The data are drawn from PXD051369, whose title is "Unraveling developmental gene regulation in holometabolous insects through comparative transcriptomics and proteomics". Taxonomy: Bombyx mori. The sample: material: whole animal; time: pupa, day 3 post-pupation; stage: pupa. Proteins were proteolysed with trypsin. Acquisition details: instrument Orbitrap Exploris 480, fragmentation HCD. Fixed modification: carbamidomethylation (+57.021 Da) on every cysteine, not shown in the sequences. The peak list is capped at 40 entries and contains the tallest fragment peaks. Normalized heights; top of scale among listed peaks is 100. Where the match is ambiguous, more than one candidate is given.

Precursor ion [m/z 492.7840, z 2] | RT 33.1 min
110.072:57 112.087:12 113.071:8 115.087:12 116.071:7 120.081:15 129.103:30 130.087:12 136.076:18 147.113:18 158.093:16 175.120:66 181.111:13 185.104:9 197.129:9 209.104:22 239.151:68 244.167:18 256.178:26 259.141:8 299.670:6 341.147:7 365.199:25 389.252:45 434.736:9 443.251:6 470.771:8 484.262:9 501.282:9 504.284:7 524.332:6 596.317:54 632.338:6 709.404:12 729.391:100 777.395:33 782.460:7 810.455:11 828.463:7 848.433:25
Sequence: VRPQDLTR
Chance of being right: 0.99
Backbone bonds with an ion: 7 of 7 | Protein match: Signal recognition particle subunit SRP68 (SRP68, Q0N2R7) | Precursor neutral mass: 983.553 Da
Identified fragments: 729.391 (y6+), 239.151 (b2-NH3+), 175.120 (y1+), 596.317 (b5+), 389.252 (y3+), 256.178 (b2+), 365.199 (y6++), 158.093 (y1-NH3+), 709.404 (b6+), 112.087 (imm(R-NH3)), 810.455 (b7+), 434.736 (y7-NH3++), 259.141 (y2-NH3+), 341.147 (int. PQD), 782.460 (a7+), 504.284 (y4+), 443.251 (y7++), 632.338 (y5+)